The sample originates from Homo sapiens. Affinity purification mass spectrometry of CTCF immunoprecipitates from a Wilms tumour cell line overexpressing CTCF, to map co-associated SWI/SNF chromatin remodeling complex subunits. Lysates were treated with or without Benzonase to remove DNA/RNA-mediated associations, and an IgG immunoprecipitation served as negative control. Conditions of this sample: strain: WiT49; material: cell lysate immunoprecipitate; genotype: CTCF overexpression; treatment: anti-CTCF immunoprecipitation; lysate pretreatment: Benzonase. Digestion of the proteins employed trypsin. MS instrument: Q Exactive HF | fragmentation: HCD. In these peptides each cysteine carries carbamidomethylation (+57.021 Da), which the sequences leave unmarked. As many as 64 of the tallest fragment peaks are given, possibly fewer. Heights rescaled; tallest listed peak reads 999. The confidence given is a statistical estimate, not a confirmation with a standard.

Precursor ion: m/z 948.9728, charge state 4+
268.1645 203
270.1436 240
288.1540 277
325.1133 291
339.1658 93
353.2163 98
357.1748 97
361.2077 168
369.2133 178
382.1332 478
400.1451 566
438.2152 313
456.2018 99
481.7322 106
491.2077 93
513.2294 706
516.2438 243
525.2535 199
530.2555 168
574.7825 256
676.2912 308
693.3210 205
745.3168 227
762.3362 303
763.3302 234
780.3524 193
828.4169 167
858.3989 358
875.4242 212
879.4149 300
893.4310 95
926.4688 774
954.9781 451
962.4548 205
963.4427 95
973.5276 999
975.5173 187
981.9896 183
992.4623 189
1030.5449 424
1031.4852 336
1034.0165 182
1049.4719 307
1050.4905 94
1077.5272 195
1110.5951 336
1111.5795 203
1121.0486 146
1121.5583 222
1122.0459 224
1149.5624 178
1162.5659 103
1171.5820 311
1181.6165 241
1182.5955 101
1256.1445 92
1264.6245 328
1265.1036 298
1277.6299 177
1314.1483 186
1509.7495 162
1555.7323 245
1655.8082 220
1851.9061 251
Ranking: no confident match
Precursor neutral mass: 3791.862 Da